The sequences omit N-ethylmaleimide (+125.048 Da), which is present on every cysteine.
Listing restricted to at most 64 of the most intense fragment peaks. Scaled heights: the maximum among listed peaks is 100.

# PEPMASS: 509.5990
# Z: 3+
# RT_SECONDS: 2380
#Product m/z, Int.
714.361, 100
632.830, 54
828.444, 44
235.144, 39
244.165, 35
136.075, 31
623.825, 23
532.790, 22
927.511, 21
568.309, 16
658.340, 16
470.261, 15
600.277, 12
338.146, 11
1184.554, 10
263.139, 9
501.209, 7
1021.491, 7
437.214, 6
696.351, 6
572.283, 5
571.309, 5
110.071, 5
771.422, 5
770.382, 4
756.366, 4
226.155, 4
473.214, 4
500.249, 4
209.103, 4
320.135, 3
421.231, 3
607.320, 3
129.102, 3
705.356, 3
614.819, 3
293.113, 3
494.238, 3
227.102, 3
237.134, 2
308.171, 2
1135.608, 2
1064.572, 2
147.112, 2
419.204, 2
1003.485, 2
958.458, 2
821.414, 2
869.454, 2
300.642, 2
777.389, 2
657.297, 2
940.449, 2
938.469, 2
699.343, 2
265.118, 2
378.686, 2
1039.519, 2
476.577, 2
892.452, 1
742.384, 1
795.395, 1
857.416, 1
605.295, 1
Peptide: VYEAHVGISTPEPK, 0.99
PTMs: none; Molecular formula: C69H107N17O22; Theoretical neutral mass: 1525.7777 Da; Error: -1.6 ppm; Residues the ladder does not order: P11-E12
Fragment ions: y13++ 714.361; y12++ 632.830; y8 828.444; a2 235.144; y2 244.165; immonium Y 136.075; y12-H2O++ 623.825; y10++ 532.790; y9 927.511; y11++ 568.309; y6 658.340; y4 470.261; b5 600.277; int EAH 338.146; b2 263.139; int YEAH 501.209; int EAHV 437.214; a5 572.283; y5 571.309; immonium H 110.071; y7 771.422; b7 756.366; y2-H2O 226.155; int AH 209.103; int EAH-H2O 320.135; y1-H2O 129.102; y13-H2O++ 705.356; int YE 293.113; int PE 227.102; int HV 237.134; int AHV 308.171; y11 1135.608; y10 1064.572; y1 147.112; b8 869.454; b5++ 300.642; b9-H2O 938.469; b6 699.343; int YE-CO 265.118; b7++ 378.686; b10-H2O 1039.519; y13+++ 476.577

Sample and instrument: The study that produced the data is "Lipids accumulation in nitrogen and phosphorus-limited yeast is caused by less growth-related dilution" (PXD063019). Organisms in this study: Yarrowia lipolytica and Rhodotorula toruloides. Sample conditions: strain: IFO0880; material: cells; method: label-free data-dependent acquisition, Orbitrap Fusion Lumos. Digestion: trypsin. Acquired with HCD fragmentation.